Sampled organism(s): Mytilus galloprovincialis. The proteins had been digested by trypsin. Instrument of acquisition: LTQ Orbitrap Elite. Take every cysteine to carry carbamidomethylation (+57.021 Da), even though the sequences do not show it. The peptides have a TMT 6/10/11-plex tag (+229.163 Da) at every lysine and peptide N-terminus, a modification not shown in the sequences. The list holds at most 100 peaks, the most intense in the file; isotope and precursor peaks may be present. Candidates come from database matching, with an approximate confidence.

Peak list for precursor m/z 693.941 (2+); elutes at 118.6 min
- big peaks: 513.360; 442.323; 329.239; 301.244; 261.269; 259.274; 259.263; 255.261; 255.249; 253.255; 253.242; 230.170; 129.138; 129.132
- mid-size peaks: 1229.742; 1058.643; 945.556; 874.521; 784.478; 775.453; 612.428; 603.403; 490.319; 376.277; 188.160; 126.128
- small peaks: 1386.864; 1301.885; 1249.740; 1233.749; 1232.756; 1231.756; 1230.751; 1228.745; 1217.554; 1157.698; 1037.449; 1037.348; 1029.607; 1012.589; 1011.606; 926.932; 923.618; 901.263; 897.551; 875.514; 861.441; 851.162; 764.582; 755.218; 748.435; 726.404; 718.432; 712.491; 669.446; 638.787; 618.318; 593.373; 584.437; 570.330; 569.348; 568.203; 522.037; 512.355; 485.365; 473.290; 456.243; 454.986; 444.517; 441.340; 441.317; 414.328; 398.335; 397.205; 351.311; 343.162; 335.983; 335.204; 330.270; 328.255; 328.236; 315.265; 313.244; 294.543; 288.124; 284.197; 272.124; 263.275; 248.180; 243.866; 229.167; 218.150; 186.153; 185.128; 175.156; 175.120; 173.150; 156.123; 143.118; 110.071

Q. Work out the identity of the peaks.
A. 230.170 [whole tag], 129.138 [reporter], 329.239 [b1], 513.360 [b3], 442.323 [b2], 301.244 [a1], 129.132 [reporter], 126.128 [reporter], 784.478 [b6], 603.403 [y3], 775.453 [y5], 376.277 [y1], 490.319 [y2], 612.428 [b4], 945.556 [y7], 1058.643 [y8], 874.521 [y6], 485.365 [a3], 414.328 [a2], 718.432 [y4], 584.437 [a4], 272.124 [internal-VGD], 669.446 [b5], 284.197 [internal-LAV], 343.162 [internal-DLN], 1011.606 [b8]

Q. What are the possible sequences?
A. VLAVGDLNK
How sure: very high

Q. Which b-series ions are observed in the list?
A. b1, b2, b3, b4, b5, b6 and b8.

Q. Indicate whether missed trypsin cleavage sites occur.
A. No.

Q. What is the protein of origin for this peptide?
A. Pyruvate carboxylase (MGAL_10B041924, A0A8B6G4G5), residues 628 to 636.